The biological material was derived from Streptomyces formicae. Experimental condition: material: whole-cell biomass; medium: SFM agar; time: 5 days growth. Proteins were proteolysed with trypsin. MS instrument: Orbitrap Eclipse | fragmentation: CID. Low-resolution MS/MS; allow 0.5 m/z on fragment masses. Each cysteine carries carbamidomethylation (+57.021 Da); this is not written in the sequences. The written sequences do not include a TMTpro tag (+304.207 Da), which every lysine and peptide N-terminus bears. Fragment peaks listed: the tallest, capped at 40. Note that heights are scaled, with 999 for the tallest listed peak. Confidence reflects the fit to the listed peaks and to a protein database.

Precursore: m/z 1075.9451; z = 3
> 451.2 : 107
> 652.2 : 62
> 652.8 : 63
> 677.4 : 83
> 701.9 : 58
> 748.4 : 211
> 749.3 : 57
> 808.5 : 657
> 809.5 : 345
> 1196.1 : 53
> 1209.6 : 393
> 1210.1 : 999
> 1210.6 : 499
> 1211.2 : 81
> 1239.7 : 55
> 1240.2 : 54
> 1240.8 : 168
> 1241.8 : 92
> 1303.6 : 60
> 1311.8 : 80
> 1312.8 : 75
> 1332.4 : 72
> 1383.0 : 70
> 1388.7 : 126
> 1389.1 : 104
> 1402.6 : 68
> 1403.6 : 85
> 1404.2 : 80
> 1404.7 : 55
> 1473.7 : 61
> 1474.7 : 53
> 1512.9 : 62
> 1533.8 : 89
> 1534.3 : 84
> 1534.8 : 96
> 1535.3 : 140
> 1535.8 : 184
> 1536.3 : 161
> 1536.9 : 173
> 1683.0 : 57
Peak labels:
* 451.2 = y1 +K
* 808.5 = y4 +PFI
* 1240.8 = y5 +K
* 1311.8 = y6 +A
* 1383.0 = y7 +A
* 1239.7 = y18(2+)
* 1403.6 = y22(2+)
* 677.4 = b4
* 748.4 = b5 +A
* 1303.6 = b10
* 1402.6 = b11 +V
* 701.9 = b11(2+)
* 1473.7 = b12 +A
* 1210.1 = b19(2+)
* 1388.7 = b22(2+) +PFI
* 749.3 = b5 iso1
* 809.5 = y4 iso1
* 1241.8 = y5 iso1
* 1312.8 = y6 iso1
* 1474.7 = b12 iso1
What it could be: {"DGAEAPTEEVVAAGLEAAKPFIK": "secure, 99%"}
Theoretical neutral mass: 3224.8114 Da | Error: +0.6 ppm | Intensity explained: 58% | Bonds covered: 11 of 22 | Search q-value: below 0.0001 | Source protein: Polyribonucleotide nucleotidyltransferase (pnp, A0A291QHG1) | Observed mass: 3224.813 Da | Residues whose order the peaks leave open: G2-E4, P6-V10, A13-E16, P20-I22